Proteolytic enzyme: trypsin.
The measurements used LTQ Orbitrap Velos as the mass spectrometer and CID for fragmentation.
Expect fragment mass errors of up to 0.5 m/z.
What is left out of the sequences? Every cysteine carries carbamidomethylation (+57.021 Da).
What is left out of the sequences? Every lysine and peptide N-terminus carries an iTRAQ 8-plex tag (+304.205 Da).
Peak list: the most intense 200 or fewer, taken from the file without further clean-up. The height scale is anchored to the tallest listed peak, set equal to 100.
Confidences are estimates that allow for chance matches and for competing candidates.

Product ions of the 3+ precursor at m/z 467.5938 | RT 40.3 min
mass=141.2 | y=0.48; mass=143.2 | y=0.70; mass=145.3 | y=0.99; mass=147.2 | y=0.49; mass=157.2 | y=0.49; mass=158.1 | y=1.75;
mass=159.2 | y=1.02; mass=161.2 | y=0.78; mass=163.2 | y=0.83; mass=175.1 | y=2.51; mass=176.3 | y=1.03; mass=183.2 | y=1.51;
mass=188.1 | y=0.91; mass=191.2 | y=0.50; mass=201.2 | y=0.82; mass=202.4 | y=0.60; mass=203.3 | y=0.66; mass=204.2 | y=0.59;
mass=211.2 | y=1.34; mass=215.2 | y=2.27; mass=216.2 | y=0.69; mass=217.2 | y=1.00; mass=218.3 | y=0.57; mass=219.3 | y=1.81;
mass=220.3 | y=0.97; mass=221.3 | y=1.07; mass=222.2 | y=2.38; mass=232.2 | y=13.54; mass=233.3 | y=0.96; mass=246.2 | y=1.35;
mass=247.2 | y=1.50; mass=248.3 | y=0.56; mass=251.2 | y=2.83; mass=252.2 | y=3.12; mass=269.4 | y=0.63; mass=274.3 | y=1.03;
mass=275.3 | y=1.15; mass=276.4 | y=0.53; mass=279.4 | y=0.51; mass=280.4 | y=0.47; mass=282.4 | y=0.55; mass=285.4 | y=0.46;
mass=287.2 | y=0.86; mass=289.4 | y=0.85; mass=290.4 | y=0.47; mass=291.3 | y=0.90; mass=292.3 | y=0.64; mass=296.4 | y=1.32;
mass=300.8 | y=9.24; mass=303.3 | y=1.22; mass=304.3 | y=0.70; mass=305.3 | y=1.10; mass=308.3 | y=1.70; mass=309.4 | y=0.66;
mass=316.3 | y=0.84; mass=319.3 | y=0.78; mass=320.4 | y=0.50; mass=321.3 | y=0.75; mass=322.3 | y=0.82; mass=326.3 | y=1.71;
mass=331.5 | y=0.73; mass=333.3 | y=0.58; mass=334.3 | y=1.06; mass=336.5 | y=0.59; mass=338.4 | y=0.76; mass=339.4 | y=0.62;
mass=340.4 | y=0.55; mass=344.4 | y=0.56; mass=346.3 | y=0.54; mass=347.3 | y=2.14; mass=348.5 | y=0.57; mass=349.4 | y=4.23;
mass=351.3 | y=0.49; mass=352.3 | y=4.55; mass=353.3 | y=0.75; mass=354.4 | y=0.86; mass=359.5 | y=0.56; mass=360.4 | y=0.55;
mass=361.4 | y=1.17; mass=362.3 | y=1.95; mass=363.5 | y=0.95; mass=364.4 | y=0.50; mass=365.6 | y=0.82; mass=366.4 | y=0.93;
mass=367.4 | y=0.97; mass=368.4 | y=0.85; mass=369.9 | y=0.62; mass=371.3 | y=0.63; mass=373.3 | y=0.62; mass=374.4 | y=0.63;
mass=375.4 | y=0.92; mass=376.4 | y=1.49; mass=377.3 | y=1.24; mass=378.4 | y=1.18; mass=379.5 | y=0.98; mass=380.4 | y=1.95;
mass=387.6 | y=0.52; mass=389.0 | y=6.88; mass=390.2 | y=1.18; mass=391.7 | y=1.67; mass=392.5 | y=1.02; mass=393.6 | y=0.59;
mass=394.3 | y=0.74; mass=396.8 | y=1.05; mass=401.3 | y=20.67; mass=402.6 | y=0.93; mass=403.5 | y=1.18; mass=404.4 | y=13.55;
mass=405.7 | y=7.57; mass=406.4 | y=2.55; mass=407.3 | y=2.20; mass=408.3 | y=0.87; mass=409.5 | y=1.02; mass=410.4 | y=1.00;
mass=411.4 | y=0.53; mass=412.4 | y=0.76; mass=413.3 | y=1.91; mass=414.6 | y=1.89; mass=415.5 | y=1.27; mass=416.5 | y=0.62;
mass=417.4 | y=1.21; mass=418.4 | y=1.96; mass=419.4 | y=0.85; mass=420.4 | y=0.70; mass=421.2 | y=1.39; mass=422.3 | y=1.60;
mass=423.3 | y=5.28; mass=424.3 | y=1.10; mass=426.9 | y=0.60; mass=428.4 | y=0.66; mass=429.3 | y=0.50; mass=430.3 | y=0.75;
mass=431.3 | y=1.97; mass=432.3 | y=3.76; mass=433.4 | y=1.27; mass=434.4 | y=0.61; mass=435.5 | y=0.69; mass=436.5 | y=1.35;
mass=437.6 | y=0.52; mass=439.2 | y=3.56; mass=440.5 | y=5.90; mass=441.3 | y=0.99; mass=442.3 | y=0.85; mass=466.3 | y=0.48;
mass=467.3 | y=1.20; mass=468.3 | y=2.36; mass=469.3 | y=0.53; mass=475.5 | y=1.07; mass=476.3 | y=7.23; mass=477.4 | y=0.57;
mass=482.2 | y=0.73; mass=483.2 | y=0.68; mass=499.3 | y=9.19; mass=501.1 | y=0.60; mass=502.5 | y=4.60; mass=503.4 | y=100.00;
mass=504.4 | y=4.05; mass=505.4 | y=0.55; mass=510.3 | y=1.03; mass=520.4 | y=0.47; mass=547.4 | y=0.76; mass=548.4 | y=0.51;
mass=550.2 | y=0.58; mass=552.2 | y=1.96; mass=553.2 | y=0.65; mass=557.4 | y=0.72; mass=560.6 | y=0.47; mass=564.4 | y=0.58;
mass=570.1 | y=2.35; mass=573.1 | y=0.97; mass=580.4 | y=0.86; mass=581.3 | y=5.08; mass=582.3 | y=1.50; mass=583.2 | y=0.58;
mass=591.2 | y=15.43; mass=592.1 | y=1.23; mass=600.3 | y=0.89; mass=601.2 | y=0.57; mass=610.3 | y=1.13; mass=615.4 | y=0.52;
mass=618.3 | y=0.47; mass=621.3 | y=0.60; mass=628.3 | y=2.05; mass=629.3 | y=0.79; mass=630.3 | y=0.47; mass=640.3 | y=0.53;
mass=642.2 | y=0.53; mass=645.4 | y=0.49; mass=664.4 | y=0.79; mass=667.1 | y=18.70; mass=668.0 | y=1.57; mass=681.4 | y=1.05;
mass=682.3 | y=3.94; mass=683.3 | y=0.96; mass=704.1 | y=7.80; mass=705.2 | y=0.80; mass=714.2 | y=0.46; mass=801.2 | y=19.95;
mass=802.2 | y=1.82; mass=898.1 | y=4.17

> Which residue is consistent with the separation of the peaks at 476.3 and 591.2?
The residue mass of aspartate (D) is 115.0, which matches the gap of 114.9.

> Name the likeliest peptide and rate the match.
VVPPLDEDGR
Certainty: 99%

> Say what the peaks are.
175.1  y1
232.2  y2
300.8  b3^2+
347.3  y3
401.3  y7^2+
404.4  b1
405.7  b5^2+
476.3  y4
477.4  y4 isotope
499.3  y9^2+
503.4  b2
504.4  b2 isotope
591.2  y5
592.1  y5 isotope
704.1  y6
705.2  y6 isotope
801.2  y7
802.2  y7 isotope

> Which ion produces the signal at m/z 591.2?
m/z 591.2 is labelled y5, which refers to the last 5 residues (DEDGR), charge 1+.

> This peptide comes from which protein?
Cyclin-dependent kinase 2 (Cdk2, Q63699, Rattus norvegicus), residues 251 to 260 (not unique: other genes encoding it, 1).